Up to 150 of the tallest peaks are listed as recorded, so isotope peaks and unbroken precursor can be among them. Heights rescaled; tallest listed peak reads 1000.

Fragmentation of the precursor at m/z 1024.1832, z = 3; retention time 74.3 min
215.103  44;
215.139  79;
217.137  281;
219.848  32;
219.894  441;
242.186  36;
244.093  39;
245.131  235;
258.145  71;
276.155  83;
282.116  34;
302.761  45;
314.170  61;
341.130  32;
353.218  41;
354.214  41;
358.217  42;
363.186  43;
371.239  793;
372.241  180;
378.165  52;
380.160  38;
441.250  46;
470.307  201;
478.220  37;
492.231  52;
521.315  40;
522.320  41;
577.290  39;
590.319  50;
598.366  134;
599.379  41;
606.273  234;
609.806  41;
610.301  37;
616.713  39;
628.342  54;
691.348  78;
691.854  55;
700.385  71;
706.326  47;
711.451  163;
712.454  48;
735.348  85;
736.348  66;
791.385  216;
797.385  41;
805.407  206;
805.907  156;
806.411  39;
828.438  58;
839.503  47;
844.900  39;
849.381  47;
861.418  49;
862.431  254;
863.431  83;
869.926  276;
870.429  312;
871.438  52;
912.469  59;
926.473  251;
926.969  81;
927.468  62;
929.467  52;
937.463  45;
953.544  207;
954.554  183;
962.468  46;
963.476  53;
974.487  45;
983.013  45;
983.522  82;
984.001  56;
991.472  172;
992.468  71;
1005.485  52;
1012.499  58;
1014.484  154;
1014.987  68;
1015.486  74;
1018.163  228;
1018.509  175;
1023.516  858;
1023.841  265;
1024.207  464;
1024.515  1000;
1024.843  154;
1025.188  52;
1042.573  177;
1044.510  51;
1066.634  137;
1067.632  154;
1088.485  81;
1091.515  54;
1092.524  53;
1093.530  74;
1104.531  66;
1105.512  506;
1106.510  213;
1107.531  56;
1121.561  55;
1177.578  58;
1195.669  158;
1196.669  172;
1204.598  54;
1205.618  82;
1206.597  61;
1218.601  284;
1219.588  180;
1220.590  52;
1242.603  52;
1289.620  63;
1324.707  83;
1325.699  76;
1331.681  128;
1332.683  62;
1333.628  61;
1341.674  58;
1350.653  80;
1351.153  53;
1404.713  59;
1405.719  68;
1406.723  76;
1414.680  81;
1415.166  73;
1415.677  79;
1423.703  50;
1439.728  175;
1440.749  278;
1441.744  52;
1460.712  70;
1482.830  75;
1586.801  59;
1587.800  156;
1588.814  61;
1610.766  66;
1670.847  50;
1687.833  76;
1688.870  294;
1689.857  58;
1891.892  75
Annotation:
| m/z | ion |
|---|---|
| 276.155 | y2 +EK |
| 492.231 | y4 +SE |
| 606.273 | y5 +N |
| 1219.588 | y10 |
| 1891.892 | y16 |
| 1242.603 | y21 2+ |
| 1350.653 | y23 2+ +SE |
| 242.186 | b2 +KL |
| 700.385 | b6 |
| 828.438 | b7 +Q |
| 1042.573 | b9 +TL |
| 590.319 | b10 2+ +H |
| 691.348 | b12 2+ +SD |
| 805.407 | b14 2+ +LD |
| 869.926 | b15 2+ +E |
| 926.473 | b16 2+ +L |
| 983.013 | b17 2+ +L |
| 258.145 | y2-H2O |
| 1088.485 | y9-H2O |
| 353.218 | b3-H2O |
| 912.469 | b8-NH3 |
| 861.418 | b15-NH3 2+ |
| 974.487 | b17-NH3 2+ |
| 1018.163 | parent-H2O 3+ |
| 691.854 | b12 2+ isotope |
| 805.907 | b14 2+ isotope |
| 806.411 | b14 2+ 2nd isotope |
| 870.429 | b15 2+ isotope |
| 926.969 | b16 2+ isotope |
| 927.468 | b16 2+ 2nd isotope |
| 983.522 | b17 2+ isotope |
| 1220.590 | y10 isotope |
| 1351.153 | y23 2+ isotope |
Candidate sequences:
* KLESELQTLHSDLDELLNEAK(cm)NSEEK: 0.35
Measured neutral mass: 3069.528 Da

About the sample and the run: Organism of origin: Drosophila melanogaster. The sample: material: flight muscle. Proteins were subjected to digestion with trypsin. Instrument and fragmentation method: Q Exactive HF, HCD.